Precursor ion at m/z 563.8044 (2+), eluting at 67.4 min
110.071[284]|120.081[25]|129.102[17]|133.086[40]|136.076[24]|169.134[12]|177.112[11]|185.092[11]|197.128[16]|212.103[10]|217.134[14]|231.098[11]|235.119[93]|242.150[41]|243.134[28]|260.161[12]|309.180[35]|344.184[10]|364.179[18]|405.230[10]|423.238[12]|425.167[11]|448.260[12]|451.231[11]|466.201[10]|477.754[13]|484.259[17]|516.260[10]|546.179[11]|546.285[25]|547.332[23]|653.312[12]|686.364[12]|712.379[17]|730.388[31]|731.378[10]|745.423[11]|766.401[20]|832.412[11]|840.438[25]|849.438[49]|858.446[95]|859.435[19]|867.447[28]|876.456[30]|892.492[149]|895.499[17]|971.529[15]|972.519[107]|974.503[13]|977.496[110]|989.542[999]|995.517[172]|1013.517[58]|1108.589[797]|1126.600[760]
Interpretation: HPFRDLTQL
Confidence: 99%
Theoretical neutral mass: 1125.5931 Da
Precursor error: +1.0 ppm
From protein: Protein transport protein Sec24B (SEC24B, O95487)
Position in protein: 586-594
Identified fragments:
* 110.071 = imm. H
* 120.081 = imm. F
* 235.119 = b2
* 242.150 = y2-H2O
* 243.134 = y2-NH3
* 260.161 = y2
* 344.184 = y3-NH3
* 364.179 = b3-H2O
* 516.260 = int(PFRD)
* 653.312 = b5
* 730.388 = int(PFRDLT)
* 745.423 = y6
* 766.401 = b6
* 849.438 = b7-H2O
* 867.447 = b7
* 892.492 = y7
* 971.529 = y8-H2O
* 972.519 = y8-NH3
* 977.496 = b8-H2O
* 989.542 = y8
* 1126.600 = parent

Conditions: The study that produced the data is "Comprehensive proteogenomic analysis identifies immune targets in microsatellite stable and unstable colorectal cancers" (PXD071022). The sample was prepared from Homo sapiens. Conditions of this sample: material: primary tumor tissue (rectum); clinical group: rectum adenocarcinoma; extract: HLA class I peptides (W6/32 immunoprecipitation). No protease step here; the peptides were measured undigested. The mass spectrometer used for acquisition was Orbitrap Ascend.